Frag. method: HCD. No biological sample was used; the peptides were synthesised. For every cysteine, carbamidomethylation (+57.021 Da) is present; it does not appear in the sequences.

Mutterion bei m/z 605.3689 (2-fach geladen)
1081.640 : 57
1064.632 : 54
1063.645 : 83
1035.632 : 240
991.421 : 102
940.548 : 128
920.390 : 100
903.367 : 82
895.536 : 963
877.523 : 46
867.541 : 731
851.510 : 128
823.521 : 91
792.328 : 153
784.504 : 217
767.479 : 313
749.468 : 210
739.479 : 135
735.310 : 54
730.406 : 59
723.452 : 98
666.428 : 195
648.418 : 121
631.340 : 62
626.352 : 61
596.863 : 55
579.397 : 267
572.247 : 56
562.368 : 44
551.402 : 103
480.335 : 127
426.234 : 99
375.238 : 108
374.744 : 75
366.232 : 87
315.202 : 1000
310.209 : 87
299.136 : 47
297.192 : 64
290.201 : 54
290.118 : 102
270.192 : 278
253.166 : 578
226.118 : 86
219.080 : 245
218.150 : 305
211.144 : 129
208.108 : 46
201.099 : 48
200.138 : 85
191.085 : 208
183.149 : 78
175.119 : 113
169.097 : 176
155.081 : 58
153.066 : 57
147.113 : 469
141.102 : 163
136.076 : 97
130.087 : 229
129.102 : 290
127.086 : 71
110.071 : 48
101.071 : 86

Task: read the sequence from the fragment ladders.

Neutral precursor mass: 1208.723 Da, from m/z 605.3689 at charge 2+.

y series read C-terminus first; origin at water plus a proton (19.018):
y1 147.113: +128.095 = K
y2 218.150: +71.037 = A
y3 315.202: +97.052 = P
y? 631.340: +316.138 = a gap that fits C(+57.02) + R (order open)
y? 730.406: +99.066 = V
y? 940.548: +210.142 = a gap that fits L/I + P (order open)
Interval from the last y ion to the full peptide (MH+): 269.18 = a gap that fits L/I + R (order open)

Beginning at a proton (1.007), read the b ions from the N-terminus:
b2 270.192: +269.185 = a gap that fits L/I + R (order open)
b4 480.335: +210.143 = a gap that fits L/I + P (order open)
b5 579.397: +99.062 = V
b6 666.428: +87.031 = S
b7 767.479: +101.051 = T
b8 895.536: +128.057 = Q
Beyond the last b ion, up to the whole peptide (MH+, less water): 296.18 = a gap that this step does not resolve

Result: <gap 269.185><gap 210.143>VSTQPAK, incomplete where a mass is shown.

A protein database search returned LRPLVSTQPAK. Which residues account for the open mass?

269.185 Da is LR, whose residues add up to 269.185.
210.143 Da is PL, whose residues add up to 210.137.
The whole peptide comes to 1208.724 Da, against 1208.723 measured.

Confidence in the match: high, 99%
What each peak is: 101.071: imm. Q | 129.102: y1-H2O+ | 130.087: y1-NH3+ | 141.102: internal PA-CO | 147.113: y1+ | 169.097: internal PA | 183.149: internal PL-CO | 200.138: y2-H2O+ | 211.144: internal PL | 218.150: y2+ | 226.118: internal QP | 253.166: b2-NH3+ | 270.192: b2+ | 290.201: b5++ | 297.192: y3-H2O+ | 315.202: y3+ | 375.238: b7-H2O++ | 426.234: y4-NH3+ | 480.335: b4+ | 551.402: a5+ | 562.368: b5-NH3+ | 579.397: b5+ | 596.863: parent-NH3++ | 626.352: internal PLVSTQ | 631.340: y6+ | 648.418: b6-H2O+ | 666.428: b6+ | 730.406: y7+ | 739.479: a7+ | 749.468: b7-H2O+ | 767.479: b7+ | 867.541: a8+ | 877.523: b8-H2O+ | 895.536: b8+ | 940.548: y9+